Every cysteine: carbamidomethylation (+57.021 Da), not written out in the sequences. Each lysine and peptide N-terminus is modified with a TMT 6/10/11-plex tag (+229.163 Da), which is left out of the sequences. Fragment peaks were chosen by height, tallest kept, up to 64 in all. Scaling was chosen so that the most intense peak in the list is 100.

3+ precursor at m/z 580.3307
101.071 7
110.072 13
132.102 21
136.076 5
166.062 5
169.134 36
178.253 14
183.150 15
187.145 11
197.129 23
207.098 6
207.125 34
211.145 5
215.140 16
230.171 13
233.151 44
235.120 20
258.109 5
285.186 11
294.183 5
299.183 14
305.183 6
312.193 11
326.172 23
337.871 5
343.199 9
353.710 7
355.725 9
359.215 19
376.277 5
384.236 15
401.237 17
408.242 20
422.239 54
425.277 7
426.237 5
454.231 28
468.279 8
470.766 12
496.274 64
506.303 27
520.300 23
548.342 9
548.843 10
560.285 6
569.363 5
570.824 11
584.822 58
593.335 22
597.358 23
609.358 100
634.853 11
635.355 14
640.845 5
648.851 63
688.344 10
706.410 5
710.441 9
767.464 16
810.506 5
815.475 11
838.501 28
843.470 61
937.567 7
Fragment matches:
132.102 y1 +L
233.151 y2 +T
359.215 b1 +E
496.274 b2 +H
609.358 b3 +I
305.183 b3²⁺
706.410 b4 +P
353.710 b4²⁺
843.470 b5 +H
422.239 b5²⁺
470.766 b6²⁺ +P
520.300 b7²⁺ +V
584.822 b8²⁺ +E
648.851 b9²⁺ +Q
215.140 y2-H2O
425.277 y4-H2O
468.279 a2
815.475 a5
169.134 internal-PV-CO
183.150 internal-IP-CO
197.129 internal-PV
207.125 internal-PH-CO
211.145 internal-IP
235.120 internal-PH
258.109 internal-EQ
294.183 internal-PLT-H2O
312.193 internal-PLT
326.172 internal-PVE
454.231 internal-PVEQ
560.285 internal-PHPVE
688.344 internal-PHPVEQ
101.071 immonium Q
110.072 immonium H
230.171 intact tag
Peptide call: EHIPHPVEQPLTL 0.99
Modified residues: only the fixed ones
Error: +4.9 ppm
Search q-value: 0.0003
From protein: Uncharacterized protein (Dhaf_0589, B8FV09)
Residues: 176-188
Neutral mass: 1737.970 Da
Cleavage: one end was not made by the enzyme

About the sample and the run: Species sampled: Desulfitobacterium hafniense DCB-2. Conditions of this sample: strain: DCB-2; material: cells; extract: OFF-Gel peptide fraction; fraction: 04. Cleavage enzyme: trypsin. Instrument: Orbitrap Fusion Lumos, HCD.